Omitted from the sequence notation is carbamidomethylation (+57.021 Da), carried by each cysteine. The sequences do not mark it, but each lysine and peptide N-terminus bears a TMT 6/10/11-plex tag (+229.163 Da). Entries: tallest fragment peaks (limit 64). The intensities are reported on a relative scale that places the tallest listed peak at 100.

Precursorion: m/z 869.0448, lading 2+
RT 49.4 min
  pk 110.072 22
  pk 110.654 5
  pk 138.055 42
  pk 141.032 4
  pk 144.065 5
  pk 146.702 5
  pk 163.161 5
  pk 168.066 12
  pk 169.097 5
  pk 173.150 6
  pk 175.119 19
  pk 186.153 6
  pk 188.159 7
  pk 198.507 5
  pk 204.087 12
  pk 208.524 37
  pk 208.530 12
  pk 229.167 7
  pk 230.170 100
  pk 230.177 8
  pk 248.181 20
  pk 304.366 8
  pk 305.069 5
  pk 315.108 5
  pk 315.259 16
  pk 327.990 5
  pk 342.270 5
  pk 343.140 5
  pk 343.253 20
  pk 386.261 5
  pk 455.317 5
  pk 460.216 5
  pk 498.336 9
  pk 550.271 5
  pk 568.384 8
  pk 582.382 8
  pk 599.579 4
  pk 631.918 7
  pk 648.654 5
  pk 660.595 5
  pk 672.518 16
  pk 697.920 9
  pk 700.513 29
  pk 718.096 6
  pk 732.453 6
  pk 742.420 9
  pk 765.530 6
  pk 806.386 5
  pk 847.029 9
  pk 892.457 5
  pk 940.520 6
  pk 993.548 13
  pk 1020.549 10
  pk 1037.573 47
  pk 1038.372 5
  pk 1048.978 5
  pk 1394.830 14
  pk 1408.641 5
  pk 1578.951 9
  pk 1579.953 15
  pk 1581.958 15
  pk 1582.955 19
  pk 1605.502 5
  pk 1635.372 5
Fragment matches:
| m/z | ion |
|---|---|
| 175.119 | y1 +R |
| 742.420 | y7 |
| 940.520 | y9 +PT |
| 1037.573 | y10 +P |
| 1394.830 | y11 +K |
| 697.920 | y11²⁺ |
| 343.253 | b1 +I |
| 700.513 | b2 +K |
| 582.382 | b7²⁺ |
| 631.918 | b8²⁺ +V |
| 732.453 | b10²⁺ +SN |
| 1020.549 | y10-NH3 |
| 315.259 | a1 |
| 672.518 | a2 |
| 230.170 | tag ion |
Leading candidate: IKPPTPAVSNVR (confident, 99%)
Precursor mass error: +2.1 ppm; Intensity explained: 42%; Bond coverage: 8 of 11; From protein: Structural maintenance of chromosomes flexible hinge domain-containing protein 1 (SMCHD1, A6NHR9); Position in protein: 1495-1506; Species: Homo sapiens; Order taken from the database: P4-T5, P6-A7, S9-N10

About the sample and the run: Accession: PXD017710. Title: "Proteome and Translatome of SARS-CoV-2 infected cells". Organism(s): Homo sapiens. The sample: run type: fraction series; material: cells; fraction: 8. Digestion was done with trypsin. Fragmentation: HCD; instrument: Q Exactive HF.